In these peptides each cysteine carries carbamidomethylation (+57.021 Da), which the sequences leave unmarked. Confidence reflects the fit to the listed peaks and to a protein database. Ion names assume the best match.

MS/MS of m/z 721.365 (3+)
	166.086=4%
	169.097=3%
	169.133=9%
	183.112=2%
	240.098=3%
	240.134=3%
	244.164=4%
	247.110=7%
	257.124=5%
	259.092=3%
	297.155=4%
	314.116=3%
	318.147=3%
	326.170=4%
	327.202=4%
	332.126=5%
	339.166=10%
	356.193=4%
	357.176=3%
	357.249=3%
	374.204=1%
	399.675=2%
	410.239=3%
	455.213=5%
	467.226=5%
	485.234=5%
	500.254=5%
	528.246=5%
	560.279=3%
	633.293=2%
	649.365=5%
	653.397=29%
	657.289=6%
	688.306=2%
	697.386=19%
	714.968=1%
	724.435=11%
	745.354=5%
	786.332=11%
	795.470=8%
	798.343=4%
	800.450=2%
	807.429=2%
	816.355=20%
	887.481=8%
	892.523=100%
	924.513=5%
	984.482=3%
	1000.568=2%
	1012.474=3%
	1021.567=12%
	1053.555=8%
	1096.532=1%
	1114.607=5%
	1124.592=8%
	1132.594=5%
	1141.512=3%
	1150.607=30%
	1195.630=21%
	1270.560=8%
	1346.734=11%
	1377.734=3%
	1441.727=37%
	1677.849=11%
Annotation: 244.16 y_2; 357.25 y_3; 653.40 y_6; 327.20 y_6^2+; 724.44 y_7; 795.47 y_8; 892.52 y_9; 1021.57 y_10; 1150.61 y_11; 1346.73 y_13; 1677.85 y_16; 357.18 b_3; 485.23 b_4; 816.36 b_7; 1012.47 b_9; 1141.51 b_10; 1270.56 b_11; 1132.59 y_11-H2O; 339.17 b_3-H2O; 467.23 b_4-H2O; 798.34 b_7-H2O; 984.48 a_9; 169.10 internal PA; 240.13 internal PAA; 257.12 internal QQ; 259.09 internal EE; 297.16 internal PAQ; 314.12 internal PSM[Oxidation]-H2O; 326.17 internal PVE; 332.13 internal PSM[Oxidation]; 356.19 internal VQQ; 410.24 internal PAQL; 455.21 internal PVEE; 528.25 internal PSM[Oxidation]PV; 657.29 internal PSM[Oxidation]PVE
Putative IDs:
1) EVQQPSM[Oxidation]PVEEPAAPAQLPK	99%
Calculated monoisotopic mass: 2161.0725 Da
Explained intensity: 65%
Cleavages seen: 11 of 19
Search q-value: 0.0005
From protein: Hematopoietic lineage cell-specific protein (Hcls1, P49710)
Stretches of unproven order: E1-Q3, P5-M7, P8-V9, P15-Q17, P19-K20

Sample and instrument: The analysed material came from Mus musculus. The sample: material: CD4+ effector T cells; extract: Strep-Tactin affinity purification of PD-1 complexes. Enzymatic digestion was performed using trypsin. Instrument | Orbitrap Fusion Lumos. Processing: isotope clusters collapsed and converted to charge 1; other peaks left as measured.